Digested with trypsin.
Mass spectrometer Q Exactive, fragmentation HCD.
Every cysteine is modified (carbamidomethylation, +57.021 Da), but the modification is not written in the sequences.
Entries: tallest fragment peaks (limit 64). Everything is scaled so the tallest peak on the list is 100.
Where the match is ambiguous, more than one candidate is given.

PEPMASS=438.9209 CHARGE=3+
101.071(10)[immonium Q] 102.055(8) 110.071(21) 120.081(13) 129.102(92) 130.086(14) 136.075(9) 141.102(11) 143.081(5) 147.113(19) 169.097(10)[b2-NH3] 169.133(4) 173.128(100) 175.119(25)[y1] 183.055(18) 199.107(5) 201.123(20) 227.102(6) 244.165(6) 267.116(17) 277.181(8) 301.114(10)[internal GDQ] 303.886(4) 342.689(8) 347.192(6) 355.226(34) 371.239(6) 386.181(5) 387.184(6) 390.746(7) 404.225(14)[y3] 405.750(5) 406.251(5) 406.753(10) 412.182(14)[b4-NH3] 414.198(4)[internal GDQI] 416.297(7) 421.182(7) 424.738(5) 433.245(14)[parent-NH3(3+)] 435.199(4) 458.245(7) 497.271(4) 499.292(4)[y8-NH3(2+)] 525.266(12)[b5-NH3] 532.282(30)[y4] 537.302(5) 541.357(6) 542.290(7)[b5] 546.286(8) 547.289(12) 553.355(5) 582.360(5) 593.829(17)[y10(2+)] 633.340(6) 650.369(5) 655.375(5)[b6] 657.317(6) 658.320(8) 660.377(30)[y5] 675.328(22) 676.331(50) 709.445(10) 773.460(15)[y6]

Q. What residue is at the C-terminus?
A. R = arginine.

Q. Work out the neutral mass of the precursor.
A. Applying (m/z − 1.00728) × 3 yields 1313.741 Da.

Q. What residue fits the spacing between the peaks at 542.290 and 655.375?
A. The step is 113.085; leucine or isoleucine (L/I) has residue mass 113.084 and matches it.

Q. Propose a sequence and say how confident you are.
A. KGDQILKQTQR (confidence 99%)